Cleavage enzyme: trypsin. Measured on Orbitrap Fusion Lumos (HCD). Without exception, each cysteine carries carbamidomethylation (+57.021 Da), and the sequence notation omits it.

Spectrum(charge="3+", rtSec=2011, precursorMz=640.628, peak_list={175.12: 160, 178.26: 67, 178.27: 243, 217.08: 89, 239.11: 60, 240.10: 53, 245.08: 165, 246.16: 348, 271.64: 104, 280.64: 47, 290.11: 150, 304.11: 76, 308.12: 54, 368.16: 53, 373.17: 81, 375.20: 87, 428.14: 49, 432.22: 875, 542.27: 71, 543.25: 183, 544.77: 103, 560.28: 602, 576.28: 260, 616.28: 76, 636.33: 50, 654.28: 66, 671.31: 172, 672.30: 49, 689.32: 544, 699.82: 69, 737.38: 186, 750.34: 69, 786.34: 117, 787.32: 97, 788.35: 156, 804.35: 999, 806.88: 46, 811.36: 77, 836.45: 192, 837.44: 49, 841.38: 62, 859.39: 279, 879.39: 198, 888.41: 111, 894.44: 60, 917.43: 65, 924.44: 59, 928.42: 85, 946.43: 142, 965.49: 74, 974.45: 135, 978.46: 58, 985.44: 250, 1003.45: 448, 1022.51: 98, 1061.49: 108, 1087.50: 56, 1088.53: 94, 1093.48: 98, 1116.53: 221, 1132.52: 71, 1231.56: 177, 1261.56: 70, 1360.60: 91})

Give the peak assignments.
y1 175.12
y2 246.16
y3 375.20
y4 432.22
y5 560.28
y5(2+) 280.64
y6 689.32
y7 804.35
y8 917.43
y9 974.45
y10 1061.49
y11 1132.52
y12 1261.56
y13(2+) 699.82
y14(2+) 750.34
y15(2+) 806.88
y16(2+) 888.41
b3 308.12
b7 788.35
b8 859.39
b9 946.43
b10 1003.45
b11 1116.53
b12 1231.56
b12(2+) 616.28
b13 1360.60
y5-18 542.27
y5-17 543.25
y5-18(2+) 271.64
y6-18 671.31
y7-18 786.34
y7-17 787.32
b3-18 290.11
b8-18 841.38
b9-18 928.42
b10-18 985.44
a11 1088.53
DE-28 internal 217.08
TH internal 239.11
DE internal 245.08
THE internal 368.16
SGLD internal 373.17

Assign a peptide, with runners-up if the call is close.
GSYLTHEASGLDEQGEAR, almost certain, 99%
Likely also present: SGNGEVTFENVK (2+, m/z 640.81): y5 636.33, y6 737.38, y7 836.45, y8 965.49, y9 1022.51